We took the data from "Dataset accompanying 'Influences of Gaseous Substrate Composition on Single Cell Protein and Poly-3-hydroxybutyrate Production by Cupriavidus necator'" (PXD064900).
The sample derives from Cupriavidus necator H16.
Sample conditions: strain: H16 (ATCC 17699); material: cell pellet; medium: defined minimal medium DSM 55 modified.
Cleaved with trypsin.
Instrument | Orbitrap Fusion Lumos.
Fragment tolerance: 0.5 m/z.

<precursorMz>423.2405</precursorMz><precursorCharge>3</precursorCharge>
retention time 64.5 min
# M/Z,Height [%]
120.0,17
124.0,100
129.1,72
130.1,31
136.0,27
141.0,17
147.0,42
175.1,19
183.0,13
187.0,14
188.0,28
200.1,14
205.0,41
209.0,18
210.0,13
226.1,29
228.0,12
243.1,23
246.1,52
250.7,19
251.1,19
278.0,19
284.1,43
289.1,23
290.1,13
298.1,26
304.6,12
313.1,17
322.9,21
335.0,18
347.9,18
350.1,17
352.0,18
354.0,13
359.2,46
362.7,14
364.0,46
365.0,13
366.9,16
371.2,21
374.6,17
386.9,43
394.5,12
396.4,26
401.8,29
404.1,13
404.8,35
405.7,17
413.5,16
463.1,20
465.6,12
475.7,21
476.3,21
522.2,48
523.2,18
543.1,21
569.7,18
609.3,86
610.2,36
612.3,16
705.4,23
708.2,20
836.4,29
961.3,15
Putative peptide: GM[Oxidation]INKVSYLVK - almost certain, 99%
Modified residues: oxidation on M2
Formula: C57H98N14O16S
Calculated mass: 1266.7006 Da
Taxon: Cupriavidus necator
Measured neutral mass: 1266.700 Da
Order taken from the database: G1-M2, K5-V6
Interpreted peaks: y1 +K at 147.0, y2 +V at 246.1, y3 +L at 359.2, y4 +Y at 522.2, y5 +S at 609.3, y7 +KV at 836.4, y8^2 +N at 476.3, b2 +GM[Oxidation] at 205.0, y1-H2O at 129.1, b2-H2O at 187.0, a4 or y10^3 at 404.1, Y immonium at 136.0, y4 13C at 523.2, y5 13C at 610.2